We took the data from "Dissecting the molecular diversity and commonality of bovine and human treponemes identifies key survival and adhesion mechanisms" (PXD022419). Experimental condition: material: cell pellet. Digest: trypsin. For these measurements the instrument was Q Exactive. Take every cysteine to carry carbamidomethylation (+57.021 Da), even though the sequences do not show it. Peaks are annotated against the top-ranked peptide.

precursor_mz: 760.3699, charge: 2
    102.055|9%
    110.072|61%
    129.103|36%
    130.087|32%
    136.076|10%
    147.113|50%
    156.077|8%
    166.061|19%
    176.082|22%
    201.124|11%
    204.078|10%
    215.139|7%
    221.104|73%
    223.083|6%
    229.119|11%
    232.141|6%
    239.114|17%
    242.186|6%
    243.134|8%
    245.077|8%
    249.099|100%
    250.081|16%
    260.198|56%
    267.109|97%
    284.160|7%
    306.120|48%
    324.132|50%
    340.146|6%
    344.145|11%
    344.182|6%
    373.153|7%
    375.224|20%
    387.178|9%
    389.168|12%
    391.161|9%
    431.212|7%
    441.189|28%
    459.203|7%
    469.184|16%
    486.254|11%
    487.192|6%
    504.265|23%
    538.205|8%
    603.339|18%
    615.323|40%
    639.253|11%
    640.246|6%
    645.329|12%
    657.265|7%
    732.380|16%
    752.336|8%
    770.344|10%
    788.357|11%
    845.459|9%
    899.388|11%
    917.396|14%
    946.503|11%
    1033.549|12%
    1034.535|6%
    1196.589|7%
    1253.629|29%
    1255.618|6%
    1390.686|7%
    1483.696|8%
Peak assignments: y1 +K (147.113) | y2 +L (260.198) | y3 +D (375.224) | y4 +E (504.265) | y5 +V (603.339) | y6 +E (732.380) | y7 +I (845.459) | y8 +T (946.503) | y9 +S (1033.549) | y10 +Y (1196.589) | y11 +G (1253.629) | y12 +H (1390.686) | b2 +EH (267.109) | b3 +G (324.132) | b4 +Y (487.192) | b7 +STI (788.357) | b8 +E (917.396) | b8++ (459.203) | y1-H2O (129.103) | y1-NH3 (130.087) | y2-H2O (242.186) | y4-H2O (486.254) | b2-H2O (249.099) | b3-H2O (306.120) | b4-H2O (469.184) | b6-H2O (657.265) | b7-H2O (770.344) | b8-H2O (899.388) | a1 (102.055) | a2 (239.114) | int. EV-CO (201.124) | int. TI (215.139) | int. EV (229.119) | int. IE (243.134) | int. ED (245.077) | int. VED (344.145) | int. TIE (344.182) | int. STIE (431.212) | immonium H (110.072) | immonium Y (136.076)
Call: EHGYSTIEVEDLK 0.99
Explained intensity: 72% | Cleavages seen: 12 of 12 | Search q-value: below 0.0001 | From protein: Uncharacterized protein (FUT82_06465, A0A0B7GV07) | Neutral mass: 1518.725 Da | Order not fixed by the main ion series: none